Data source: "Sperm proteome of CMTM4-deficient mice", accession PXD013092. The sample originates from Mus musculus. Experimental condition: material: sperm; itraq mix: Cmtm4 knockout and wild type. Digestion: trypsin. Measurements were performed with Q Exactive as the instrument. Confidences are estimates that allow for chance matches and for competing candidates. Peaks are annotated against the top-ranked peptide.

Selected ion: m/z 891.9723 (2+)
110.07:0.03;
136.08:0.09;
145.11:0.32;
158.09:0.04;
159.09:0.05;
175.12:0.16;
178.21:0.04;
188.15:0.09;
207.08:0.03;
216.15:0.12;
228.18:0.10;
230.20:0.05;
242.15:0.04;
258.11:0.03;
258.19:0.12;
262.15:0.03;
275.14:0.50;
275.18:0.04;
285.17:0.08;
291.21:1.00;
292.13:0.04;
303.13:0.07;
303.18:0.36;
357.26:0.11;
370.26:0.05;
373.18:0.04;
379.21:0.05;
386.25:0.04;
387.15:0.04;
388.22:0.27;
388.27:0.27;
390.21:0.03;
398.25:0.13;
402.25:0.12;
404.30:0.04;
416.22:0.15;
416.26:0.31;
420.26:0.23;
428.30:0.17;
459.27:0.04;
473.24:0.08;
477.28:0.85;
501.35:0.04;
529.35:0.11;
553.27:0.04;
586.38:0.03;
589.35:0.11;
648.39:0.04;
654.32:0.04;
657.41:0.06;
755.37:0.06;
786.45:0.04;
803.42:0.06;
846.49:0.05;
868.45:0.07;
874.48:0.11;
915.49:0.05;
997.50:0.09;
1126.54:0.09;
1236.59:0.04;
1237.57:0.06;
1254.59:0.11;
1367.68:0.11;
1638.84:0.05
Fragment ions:
175.12	y1 +R
262.15	y2 +S
390.21	y3 +Q
553.27	y4 +Y
654.32	y5 +T
755.37	y6 +T
868.45	y7 +L
997.50	y8 +E
1126.54	y9 +E
1254.59	y10 +Q
1367.68	y11 +L
216.15	b1 +(itraq4)-A
303.18	b2 +S
416.26	b3 +I
529.35	b4 +L
657.41	b5 +Q
786.45	b6 +E
915.49	b7 +E
158.09	y1-17
373.18	y3-17
1236.59	y10-18
1237.57	y10-17
285.17	b2-18
398.25	b3-18
188.15	a1
275.18	a2
388.27	a3
501.35	a4
387.15	QEE internal
136.08	imm(Y)
145.11	tag ion
Leading candidate: (itraq4)-ASILQEELTTYQSR (0.99)
Chemical formula: C74[13C]3H127N20[15N]O27 | Calculated mass: 1781.9281 Da | Error: +1.1 ppm | Matched intensity: 40% | Organism: Mus musculus | Observed mass: 1781.930 Da | Order not fixed by the main ion series: none